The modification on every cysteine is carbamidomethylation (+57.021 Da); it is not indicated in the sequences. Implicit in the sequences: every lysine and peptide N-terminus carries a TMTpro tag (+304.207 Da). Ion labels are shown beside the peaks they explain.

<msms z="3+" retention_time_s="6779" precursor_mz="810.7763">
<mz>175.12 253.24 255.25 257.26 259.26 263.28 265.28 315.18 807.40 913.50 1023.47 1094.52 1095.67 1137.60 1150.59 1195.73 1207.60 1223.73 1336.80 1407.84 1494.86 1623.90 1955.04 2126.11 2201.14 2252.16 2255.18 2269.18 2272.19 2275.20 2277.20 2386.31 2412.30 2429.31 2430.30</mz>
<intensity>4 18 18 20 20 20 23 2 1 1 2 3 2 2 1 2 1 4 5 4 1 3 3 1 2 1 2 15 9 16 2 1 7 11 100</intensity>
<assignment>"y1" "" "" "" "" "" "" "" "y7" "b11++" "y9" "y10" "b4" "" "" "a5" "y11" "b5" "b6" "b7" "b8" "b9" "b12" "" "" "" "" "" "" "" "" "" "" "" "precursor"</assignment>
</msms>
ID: KTQEQLASEMAELTSR, probability 90%
Modifications: only the fixed ones
Formula: C90[13C]14H178N24[15N]4O35S
Calculated mass: 2429.3081 Da
Intensity explained: 41%
Bond coverage: 9 of 15
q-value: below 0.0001
Observed mass: 2429.307 Da

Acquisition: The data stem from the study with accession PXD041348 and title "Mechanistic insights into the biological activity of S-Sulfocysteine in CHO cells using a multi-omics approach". The sample analysed here came from Cricetulus griseus. Proteins were subjected to digestion with trypsin. Acquired on timsTOF Pro.